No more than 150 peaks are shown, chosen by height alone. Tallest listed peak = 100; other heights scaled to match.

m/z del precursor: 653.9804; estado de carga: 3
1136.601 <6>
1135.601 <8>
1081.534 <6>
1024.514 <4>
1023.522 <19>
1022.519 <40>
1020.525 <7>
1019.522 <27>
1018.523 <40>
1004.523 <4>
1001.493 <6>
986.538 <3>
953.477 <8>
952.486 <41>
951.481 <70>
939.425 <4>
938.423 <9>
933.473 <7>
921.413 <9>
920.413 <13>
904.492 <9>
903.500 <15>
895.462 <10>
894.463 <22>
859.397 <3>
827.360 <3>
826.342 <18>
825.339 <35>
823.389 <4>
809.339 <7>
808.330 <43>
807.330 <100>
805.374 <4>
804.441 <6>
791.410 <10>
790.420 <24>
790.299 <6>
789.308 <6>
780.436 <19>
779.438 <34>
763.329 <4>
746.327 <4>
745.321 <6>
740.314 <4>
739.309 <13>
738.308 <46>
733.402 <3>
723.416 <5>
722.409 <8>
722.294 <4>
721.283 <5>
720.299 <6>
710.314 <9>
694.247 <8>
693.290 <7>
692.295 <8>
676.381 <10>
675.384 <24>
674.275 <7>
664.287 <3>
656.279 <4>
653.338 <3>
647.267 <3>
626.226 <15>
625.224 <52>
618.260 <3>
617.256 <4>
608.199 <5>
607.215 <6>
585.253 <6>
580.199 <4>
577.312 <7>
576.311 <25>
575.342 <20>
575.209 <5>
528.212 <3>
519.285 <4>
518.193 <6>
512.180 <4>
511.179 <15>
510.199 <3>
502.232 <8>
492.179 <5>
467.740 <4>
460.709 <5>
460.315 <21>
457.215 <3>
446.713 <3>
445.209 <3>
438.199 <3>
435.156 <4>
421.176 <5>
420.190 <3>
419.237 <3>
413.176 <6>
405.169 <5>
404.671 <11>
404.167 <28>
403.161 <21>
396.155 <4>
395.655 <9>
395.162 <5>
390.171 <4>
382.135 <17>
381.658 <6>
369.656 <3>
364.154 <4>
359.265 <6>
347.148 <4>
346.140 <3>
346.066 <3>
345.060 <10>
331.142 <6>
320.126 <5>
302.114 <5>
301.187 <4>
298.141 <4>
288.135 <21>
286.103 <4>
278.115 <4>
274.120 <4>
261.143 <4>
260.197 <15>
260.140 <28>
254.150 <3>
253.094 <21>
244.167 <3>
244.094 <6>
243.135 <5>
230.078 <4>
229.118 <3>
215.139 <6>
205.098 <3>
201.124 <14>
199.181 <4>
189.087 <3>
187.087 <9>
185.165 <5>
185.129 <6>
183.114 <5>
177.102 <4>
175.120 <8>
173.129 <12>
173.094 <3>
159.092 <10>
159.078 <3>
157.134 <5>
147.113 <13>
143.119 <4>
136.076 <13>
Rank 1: DHEENLSLAGDGFDTVIK
Chance of being right: 99%
Not ruled out: none found
Formula: C84H130N22O32; Calculated monoisotopic mass: 1958.9222 Da; Explained intensity: 61%; Cleavages seen: 16 of 17; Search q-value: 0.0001; Order taken from the database: D1-H2
Interpreted peaks: y1+ (147.113); y2+ (260.197); y3+ (359.265); y4+ (460.315); y5+ (575.342); y6+ (722.409); y7+ (779.438); y8+ (894.463); y9+ (951.481); y10+ (1022.519); y11+ (1135.601); b2+ (253.094); b3+ (382.135); b4+ (511.179); b5+ (625.224); b6+ (738.308); b6++ (369.656); b7+ (825.339); b7++ (413.176); b8+ (938.423); y9-H2O+ (933.473); b5-H2O+ (607.215); b5-NH3+ (608.199); b6-H2O+ (720.299); b6-NH3+ (721.283); b7-H2O+ (807.330); b7-H2O++ (404.167); b8-H2O+ (920.413); b8-H2O++ (460.709); a6+ (710.314); int LA-CO (157.134); int LS-CO (173.129); int GF-CO (177.102); int LS-H2O (183.114); int LA (185.129); int LS (201.124); int GF (205.098); int GDG (230.078); int EN (244.094); int DGF (320.126); int FDT-H2O (346.140); int FDT (364.154); int HEE (396.155); int GFDT (421.176); int HEEN (510.199); b7-H2O++ M+1 (404.671); b7-H2O++ M+2 (405.169); b4+ M+1 (512.180); b5+ M+1 (626.226); y6+ M+1 (723.416); b6+ M+1 (739.309); b6+ M+2 (740.314); y7+ M+1 (780.436); b7-H2O+ M+1 (808.330); b7-H2O+ M+2 (809.339); b7+ M+1 (826.342); y8+ M+1 (895.462); b8-H2O+ M+1 (921.413); b8+ M+1 (939.425); y9+ M+1 (952.486); y10+ M+1 (1023.522); y11+ M+1 (1136.601)

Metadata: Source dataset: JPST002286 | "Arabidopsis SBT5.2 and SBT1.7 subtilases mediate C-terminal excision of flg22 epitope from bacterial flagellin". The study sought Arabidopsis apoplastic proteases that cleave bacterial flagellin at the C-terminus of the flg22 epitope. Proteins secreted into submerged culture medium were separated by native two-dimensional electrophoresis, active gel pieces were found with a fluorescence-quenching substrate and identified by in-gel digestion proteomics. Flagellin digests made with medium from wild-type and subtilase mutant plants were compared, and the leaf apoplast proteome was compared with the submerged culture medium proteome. Experimental condition: organism: Arabidopsis thaliana; strain: Columbia; material: submerged culture medium; genotype: wild type; medium: B5 liquid medium with 1% sucrose; extract: Lys-C/trypsin digest. Digestion enzyme: trypsin. Instrument used: Q Exactive. Fragmentation used: HCD.